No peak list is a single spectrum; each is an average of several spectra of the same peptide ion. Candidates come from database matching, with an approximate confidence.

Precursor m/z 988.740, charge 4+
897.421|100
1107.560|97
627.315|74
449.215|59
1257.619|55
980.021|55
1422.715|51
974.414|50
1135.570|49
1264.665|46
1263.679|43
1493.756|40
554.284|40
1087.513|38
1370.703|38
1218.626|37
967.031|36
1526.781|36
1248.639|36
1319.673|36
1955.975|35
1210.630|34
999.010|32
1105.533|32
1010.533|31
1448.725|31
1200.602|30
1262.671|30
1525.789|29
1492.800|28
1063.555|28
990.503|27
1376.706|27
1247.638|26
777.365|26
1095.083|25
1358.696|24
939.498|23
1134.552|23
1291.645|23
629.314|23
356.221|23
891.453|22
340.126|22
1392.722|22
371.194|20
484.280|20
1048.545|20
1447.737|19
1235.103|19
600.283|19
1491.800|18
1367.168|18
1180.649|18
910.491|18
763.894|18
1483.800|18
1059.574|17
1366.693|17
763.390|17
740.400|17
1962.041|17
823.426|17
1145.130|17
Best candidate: RSEESNGVDLLGIIEEDVPKMTDFGLPLPHMGWNR
Confidence: fairly high
Monoisotopic mass: 3950.9295 Da
Matched intensity: 35%
Bonds covered: 9 of 34
Stretches of unproven order: R1-L10, E15-D17, P19-L26, P27-L28, P29-R35
Annotated peaks: {"356.221": "internal-IIE", "449.215": "y7^2", "554.284": "y9^2", "629.314": "b12^2", "897.421": "y7", "990.503": "y17-NH3^2", "999.010": "y17^2", "1048.545": "y18^2", "1087.513": "b10", "1107.560": "y9", "1200.602": "b11", "1235.103": "y21^2", "1257.619": "b12", "1291.645": "y22^2", "1370.703": "b13", "1376.706": "y24^2", "1483.800": "b14", "1955.975": "b18"}

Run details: The sample was obtained from Escherichia coli. Fragment ions were generated by HCD.